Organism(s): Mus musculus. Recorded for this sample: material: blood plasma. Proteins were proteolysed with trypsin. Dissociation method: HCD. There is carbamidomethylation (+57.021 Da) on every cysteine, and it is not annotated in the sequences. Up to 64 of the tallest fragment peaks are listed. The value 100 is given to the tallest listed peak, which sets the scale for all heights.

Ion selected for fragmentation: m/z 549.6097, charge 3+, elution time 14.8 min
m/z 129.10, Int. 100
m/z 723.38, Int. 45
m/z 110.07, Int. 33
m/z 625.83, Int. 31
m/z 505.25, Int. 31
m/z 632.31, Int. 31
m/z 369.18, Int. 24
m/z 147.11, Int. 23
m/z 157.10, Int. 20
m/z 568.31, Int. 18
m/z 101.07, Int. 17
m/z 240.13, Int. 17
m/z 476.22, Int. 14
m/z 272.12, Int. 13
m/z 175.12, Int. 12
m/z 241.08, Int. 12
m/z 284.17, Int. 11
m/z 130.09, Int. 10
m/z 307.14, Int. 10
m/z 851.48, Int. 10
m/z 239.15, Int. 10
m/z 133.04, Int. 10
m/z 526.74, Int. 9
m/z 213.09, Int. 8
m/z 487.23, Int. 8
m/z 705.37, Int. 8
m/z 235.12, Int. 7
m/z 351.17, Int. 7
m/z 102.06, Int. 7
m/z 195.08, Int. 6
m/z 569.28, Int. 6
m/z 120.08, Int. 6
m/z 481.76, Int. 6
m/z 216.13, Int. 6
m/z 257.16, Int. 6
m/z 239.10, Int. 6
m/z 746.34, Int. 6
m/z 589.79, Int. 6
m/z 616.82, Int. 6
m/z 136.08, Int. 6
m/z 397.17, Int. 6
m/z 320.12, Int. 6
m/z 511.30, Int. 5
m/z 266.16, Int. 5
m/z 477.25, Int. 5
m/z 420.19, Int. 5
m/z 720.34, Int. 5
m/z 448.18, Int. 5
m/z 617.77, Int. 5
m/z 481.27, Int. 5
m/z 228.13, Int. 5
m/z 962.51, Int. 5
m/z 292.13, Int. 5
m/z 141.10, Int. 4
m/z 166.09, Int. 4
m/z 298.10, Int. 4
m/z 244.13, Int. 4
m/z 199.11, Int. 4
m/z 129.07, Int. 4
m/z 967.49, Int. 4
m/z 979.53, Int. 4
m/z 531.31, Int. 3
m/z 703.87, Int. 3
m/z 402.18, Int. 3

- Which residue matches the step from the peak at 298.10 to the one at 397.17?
  Taking the difference yields 99.07, in agreement with valine (V), residue mass 99.07.

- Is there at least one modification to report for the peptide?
  Yes. To be listed: cyclisation to pyroglutamate on the N-terminus.

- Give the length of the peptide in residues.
  Its length is 15 residues.

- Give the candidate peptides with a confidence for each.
  [-17.0265]-QEGVDGVQKPDVQHK
How sure: 99%

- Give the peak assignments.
  101.07: imm(Q)
102.06: imm(E)
110.07: imm(H)
129.10: y1-H2O
130.09: y1-NH3
147.11: y1
213.09: a2
241.08: b2
266.16: y2-H2O
272.12: internal GVD
284.17: y2
298.10: b3
369.18: a4
397.17: b4
481.27: y8-H2O++
481.76: y8-NH3++
511.30: y4
568.31: y10++
616.82: y11-H2O++
625.83: y11++
703.87: y13++
705.37: y6-H2O
723.38: y6
851.48: y7
962.51: y8-NH3
979.53: y8

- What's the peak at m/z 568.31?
  Identity of m/z 568.31: y10++ - the last 10 residues (GVQKPDVQHK), charge 2+.

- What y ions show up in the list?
  y1, y2, y4, y6, y7, y8, y10, y11 and y13.

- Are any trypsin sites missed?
  No missed sites.